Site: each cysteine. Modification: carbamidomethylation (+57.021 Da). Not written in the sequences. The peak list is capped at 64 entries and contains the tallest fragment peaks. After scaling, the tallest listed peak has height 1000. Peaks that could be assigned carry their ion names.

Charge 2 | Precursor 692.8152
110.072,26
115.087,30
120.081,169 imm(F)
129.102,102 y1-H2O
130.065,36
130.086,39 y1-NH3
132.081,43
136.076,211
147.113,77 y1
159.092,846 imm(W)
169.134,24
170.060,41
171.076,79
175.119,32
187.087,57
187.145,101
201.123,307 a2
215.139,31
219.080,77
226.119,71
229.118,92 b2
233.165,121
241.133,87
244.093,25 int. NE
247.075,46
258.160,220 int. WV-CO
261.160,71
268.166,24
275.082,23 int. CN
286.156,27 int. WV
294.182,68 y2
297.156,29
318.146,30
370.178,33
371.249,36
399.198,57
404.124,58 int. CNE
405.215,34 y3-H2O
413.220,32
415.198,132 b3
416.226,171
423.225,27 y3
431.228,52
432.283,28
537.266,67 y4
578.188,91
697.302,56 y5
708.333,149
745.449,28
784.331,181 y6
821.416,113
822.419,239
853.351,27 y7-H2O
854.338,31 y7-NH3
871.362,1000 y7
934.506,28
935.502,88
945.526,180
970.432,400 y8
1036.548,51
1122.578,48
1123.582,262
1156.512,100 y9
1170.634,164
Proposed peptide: DIWVSSCNEFK
ID confidence: firm, 99%
Mods: only the fixed ones
Calculated monoisotopic mass: 1383.6129 Da
Error: +2.1 ppm
Explained intensity: 57%
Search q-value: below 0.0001
Protein: NYN domain-containing protein (FUT82_03675, A0A0B7GZI4)
Protein positions: 125-135
Residues the ladder does not order: D1-I2
Likely interfering peptide: IFSTIIYEPGSR (2+), giving 175.119 [y1], 261.160 [b2], 416.226 [y4], 708.333 [y6], 821.416 [y7], 934.506 [y8], 1122.578 [y10]

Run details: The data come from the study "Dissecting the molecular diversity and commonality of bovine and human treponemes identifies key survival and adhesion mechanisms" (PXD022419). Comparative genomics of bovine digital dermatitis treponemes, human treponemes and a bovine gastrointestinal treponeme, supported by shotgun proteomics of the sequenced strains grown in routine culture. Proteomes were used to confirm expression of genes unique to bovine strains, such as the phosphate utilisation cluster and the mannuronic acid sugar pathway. The sample: organism: Treponema phagedenis; material: cell pellet. Protease for the digest: trypsin. Note that the instrument was Q Exactive.